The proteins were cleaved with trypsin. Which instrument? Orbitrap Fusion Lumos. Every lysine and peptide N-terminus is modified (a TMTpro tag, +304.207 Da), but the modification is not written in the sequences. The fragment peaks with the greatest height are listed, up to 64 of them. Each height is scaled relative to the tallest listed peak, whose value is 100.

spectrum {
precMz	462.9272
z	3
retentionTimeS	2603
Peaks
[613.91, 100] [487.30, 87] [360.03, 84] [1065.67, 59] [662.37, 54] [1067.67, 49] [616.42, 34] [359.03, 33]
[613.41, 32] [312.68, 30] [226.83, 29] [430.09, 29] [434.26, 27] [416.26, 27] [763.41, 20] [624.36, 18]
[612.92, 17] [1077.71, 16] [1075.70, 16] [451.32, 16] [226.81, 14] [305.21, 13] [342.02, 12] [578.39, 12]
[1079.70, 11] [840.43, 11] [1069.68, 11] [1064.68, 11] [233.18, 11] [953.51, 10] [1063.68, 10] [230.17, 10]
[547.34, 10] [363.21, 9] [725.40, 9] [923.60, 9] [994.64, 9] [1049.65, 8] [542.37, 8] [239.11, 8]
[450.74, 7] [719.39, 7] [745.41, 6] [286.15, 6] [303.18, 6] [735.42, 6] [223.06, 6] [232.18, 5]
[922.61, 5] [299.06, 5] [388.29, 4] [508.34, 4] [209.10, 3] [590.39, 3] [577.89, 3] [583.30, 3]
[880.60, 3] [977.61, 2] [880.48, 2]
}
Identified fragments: y2 +QR at 303.18 | y3 +L at 416.26 | y4 +A at 487.30 | y5 +H at 624.36 | y5 2+ at 312.68 | y6 +T at 725.40 | y6 2+ at 363.21 | y7 +D at 840.43 | y8 +L at 953.51 | b1 +E at 434.26 | b2 +L at 547.34 | b3 +D at 662.37 | b4 +T at 763.41 | b5 2+ +H at 450.74 | y2-NH3 at 286.15 | a4 at 735.42 | tag ion at 305.21
Candidates, best first:
1) ELDTHALQR (confidence 99%)
PTMs: only the fixed ones; Calculated mass: 1385.7588 Da; Precursor error: +0.7 ppm; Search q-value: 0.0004; Order not shown by the fragments: Q8-R9